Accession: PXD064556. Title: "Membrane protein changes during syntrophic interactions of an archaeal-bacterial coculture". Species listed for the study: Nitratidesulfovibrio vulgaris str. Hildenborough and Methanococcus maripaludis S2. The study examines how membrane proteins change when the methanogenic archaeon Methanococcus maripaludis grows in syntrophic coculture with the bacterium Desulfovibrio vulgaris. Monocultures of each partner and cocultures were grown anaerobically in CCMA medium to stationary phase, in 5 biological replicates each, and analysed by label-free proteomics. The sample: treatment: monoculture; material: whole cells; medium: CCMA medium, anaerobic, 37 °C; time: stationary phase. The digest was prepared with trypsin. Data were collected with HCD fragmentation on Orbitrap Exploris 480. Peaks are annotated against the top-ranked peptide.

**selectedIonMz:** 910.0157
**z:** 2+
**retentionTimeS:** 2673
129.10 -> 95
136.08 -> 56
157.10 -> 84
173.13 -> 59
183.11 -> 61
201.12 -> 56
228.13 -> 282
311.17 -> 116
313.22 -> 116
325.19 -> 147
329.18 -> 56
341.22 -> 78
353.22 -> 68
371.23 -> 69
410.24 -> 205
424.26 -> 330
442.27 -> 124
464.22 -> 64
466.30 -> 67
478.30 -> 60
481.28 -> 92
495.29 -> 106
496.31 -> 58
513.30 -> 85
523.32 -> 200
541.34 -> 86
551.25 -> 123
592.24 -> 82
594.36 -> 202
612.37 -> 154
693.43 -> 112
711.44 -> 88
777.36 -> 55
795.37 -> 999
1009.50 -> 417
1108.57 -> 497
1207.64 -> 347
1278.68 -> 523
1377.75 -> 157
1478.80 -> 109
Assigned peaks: 795.37 y7, 1278.68 y12, 1108.57 y10, 1009.50 y9, 1207.64 y11, 424.26 b5-H2O, 228.13 b3, 594.36 b7-H2O, 523.32 b6-H2O, 1377.75 y13, 612.37 b7, 442.27 b5, 551.25 y5, 313.22 a4, 693.43 b8-H2O, 1478.80 y14, 129.10 a2, 711.44 b8, 541.34 b6, 157.10 b2, 592.24 internal PFSME, 341.22 b4, 371.23 internal TVAV, 464.22 y4, 183.11 internal TV-H2O, 173.13 internal TV-CO, 201.12 internal TV, 777.36 y7-H2O
Rank 1: VGALTVAVVTLPFSMEGK
Probability: 0.90
Mods: none | Molecular formula: C83H139N19O24S | Monoisotopic mass: 1817.9961 Da | Precursor mass error: +11.4 ppm | Share of listed intensity explained: 83% | Cleavages seen: 11 of 17 | Species: Methanococcus maripaludis